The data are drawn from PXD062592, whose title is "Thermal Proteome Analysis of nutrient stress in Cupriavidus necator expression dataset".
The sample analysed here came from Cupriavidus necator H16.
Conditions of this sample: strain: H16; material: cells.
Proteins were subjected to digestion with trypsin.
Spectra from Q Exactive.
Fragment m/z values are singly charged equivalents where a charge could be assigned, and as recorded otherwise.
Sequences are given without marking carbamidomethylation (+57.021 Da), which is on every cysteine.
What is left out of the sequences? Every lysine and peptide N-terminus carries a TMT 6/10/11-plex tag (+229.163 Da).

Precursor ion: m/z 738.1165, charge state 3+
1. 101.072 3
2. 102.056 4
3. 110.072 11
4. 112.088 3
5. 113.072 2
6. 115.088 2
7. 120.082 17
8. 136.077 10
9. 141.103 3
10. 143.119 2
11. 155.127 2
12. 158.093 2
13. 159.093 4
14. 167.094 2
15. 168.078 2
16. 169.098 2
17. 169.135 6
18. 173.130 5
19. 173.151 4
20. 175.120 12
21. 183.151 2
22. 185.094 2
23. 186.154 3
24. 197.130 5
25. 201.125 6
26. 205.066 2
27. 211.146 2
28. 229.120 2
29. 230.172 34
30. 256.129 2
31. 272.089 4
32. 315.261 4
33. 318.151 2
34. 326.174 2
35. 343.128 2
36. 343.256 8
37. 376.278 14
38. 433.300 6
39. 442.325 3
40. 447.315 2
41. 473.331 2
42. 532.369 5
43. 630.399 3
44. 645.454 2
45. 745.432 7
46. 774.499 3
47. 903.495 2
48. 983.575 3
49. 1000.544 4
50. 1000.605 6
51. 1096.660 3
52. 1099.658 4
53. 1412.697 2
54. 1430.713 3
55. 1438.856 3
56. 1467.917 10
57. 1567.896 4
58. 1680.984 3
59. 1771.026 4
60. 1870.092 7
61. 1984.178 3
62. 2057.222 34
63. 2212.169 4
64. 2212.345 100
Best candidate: LVSSEVRLPVEELVGK (confident)
Mods: only the fixed ones
Formula: C94[13C]8H176N22[15N]2O29
Theoretical neutral mass: 2211.3244 Da
Share of listed intensity explained: 56%
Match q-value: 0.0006
Source protein: DNA gyrase subunit B (gyrB, Q0KFR6)
Organism: Cupriavidus necator
Stretches of unproven order: S3-E5, V6-R7, P9-E11
Assigned peaks:
mz,ion
376.28,y1
433.30,y2
532.37,y3
645.45,y4
774.50,y5
1099.66,y8
1467.92,y11
1771.03,y14
1870.09,y15
343.26,b1
442.33,b2
745.43,b5
1000.61,b7
1438.86,b11
1567.90,b12
1680.98,b13
983.58,b7-17
1096.66,b8-17
315.26,a1
2212.35,prec
326.17,int PVE
102.06,imm E
112.09,imm R-17
230.17,tag ion